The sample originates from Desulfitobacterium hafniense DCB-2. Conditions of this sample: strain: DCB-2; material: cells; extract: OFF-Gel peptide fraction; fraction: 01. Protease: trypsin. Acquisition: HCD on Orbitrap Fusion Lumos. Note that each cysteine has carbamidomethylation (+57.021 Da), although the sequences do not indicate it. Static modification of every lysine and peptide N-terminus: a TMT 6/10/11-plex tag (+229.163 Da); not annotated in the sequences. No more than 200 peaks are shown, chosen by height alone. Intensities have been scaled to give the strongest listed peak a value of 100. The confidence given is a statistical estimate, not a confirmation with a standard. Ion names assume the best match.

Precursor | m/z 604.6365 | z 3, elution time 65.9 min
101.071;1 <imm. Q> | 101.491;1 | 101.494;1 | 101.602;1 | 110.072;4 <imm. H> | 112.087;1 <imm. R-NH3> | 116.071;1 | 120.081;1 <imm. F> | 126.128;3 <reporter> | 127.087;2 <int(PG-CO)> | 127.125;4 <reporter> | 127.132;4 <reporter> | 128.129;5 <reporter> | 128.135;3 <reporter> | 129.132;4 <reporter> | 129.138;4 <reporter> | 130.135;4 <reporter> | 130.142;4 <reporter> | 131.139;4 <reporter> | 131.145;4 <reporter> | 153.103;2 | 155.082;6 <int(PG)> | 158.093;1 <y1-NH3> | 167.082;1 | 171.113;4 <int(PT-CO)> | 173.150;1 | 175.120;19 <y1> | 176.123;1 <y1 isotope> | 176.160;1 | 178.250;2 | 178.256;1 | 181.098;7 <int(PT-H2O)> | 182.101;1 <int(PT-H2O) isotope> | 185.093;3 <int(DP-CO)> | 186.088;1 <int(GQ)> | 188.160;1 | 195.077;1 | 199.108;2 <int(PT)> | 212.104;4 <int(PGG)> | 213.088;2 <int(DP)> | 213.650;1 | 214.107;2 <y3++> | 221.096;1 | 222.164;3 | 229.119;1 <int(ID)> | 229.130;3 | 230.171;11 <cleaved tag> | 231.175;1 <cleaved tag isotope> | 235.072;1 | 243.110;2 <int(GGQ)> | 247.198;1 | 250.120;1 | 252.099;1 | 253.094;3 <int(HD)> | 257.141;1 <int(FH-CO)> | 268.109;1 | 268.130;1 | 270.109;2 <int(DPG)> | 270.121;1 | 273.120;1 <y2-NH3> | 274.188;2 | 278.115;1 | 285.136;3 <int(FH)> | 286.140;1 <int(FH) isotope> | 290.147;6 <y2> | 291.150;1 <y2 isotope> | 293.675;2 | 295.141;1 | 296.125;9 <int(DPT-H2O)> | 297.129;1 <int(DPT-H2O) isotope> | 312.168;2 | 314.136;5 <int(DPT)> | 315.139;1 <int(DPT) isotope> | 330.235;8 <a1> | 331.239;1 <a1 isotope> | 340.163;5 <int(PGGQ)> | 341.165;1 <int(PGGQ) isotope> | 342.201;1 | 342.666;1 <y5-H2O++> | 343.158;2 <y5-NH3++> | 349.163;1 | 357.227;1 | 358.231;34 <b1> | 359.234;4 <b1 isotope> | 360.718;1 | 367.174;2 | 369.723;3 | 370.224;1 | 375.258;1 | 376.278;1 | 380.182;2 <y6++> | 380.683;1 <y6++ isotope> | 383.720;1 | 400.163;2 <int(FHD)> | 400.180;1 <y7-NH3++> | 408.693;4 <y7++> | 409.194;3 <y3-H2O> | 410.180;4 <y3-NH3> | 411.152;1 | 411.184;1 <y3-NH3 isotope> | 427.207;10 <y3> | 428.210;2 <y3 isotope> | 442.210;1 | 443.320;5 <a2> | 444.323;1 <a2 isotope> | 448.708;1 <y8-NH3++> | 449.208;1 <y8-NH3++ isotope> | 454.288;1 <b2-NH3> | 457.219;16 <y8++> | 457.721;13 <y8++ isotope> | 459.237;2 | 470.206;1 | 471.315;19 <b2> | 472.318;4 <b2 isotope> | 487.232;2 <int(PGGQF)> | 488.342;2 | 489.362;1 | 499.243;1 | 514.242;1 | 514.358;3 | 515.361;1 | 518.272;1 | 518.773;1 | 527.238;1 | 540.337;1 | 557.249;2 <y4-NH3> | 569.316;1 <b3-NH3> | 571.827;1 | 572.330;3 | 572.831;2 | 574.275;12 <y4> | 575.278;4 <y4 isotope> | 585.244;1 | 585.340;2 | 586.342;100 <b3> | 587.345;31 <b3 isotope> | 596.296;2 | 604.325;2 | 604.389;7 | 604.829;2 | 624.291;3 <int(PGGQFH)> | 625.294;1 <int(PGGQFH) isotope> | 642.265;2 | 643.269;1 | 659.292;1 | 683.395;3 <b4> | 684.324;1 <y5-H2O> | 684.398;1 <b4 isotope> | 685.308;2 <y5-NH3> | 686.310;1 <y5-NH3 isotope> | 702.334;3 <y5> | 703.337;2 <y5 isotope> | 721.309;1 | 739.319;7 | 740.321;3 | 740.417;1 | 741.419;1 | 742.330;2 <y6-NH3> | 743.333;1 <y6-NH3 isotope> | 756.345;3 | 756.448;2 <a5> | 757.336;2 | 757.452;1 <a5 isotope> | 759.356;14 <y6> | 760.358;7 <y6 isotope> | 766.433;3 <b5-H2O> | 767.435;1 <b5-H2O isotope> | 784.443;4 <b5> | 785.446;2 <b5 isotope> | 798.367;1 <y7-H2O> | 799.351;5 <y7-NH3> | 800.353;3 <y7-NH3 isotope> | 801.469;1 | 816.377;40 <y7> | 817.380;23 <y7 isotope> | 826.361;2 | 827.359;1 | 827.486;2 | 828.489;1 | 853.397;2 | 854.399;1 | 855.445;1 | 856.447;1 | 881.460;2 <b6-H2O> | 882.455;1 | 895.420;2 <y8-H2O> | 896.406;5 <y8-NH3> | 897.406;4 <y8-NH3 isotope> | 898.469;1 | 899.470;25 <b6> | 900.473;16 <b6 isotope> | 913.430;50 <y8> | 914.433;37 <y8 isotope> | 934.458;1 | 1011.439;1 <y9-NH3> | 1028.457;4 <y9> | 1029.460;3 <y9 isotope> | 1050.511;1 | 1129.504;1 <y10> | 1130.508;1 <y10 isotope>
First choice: QIDPTDPGGQFHDR
Estimated probability: 0.99
Mods: only the fixed ones
Formula: C75[13C]4H119N22[15N]O26
Monoisotopic mass: 1810.8801 Da
Precursor mass error: +4.2 ppm
Intensity explained: 86%
Cleavages seen: 13 of 13
From protein: Multifunctional fusion protein (msrA, B8FW60)
Protein positions: 83-96
Organism: Desulfitobacterium hafniense
Neutral mass: 1810.888 Da
Order not shown by the fragments: none